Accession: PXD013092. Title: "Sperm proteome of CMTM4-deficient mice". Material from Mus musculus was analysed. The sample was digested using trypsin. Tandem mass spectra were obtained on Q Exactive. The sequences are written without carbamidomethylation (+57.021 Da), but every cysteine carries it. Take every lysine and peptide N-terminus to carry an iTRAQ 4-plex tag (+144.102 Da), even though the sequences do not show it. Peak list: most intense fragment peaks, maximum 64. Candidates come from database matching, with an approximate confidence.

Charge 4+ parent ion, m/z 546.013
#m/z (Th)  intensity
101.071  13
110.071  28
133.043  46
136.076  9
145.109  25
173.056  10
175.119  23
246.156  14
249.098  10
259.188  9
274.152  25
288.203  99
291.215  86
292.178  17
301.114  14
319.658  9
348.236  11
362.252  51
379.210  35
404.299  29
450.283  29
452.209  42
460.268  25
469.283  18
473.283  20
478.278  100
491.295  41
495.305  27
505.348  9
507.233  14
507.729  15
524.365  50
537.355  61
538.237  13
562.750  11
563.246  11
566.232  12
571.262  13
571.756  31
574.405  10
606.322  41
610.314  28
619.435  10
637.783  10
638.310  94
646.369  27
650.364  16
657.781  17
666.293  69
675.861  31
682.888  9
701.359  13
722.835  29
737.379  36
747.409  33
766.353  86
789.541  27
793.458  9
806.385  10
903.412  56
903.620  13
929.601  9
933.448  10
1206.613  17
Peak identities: 291.215 (y1), 362.252 (y2), 491.295 (y3), 606.322 (y4), 766.353 (y5), 903.412 (y6), 452.209 (y6++), 637.783 (y9++), 666.293 (y10++), 722.835 (y11++), 292.178 (b1), 379.210 (b2), 478.278 (b3), 638.310 (b4), 737.379 (b5), 473.283 (y3-H2O), 507.233 (y7-H2O++), 507.729 (y7-NH3++), 571.262 (y8-H2O++), 571.756 (y8-NH3++), 657.781 (y10-NH3++), 460.268 (b3-H2O), 450.283 (a3), 610.314 (a4), 173.056 (int. GD), 301.114 (int. GDQ), 101.071 (imm. Q), 110.071 (imm. H), 133.043 (imm. C(cam)), 145.109 (intact tag)
Proposed peptide: FSVCVLGDQQHCDEAK
Estimated probability: 0.99
Molecular formula: C86[13C]6H145N25[15N]2O30S2
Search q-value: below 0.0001
Order taken from the database: D8-Q10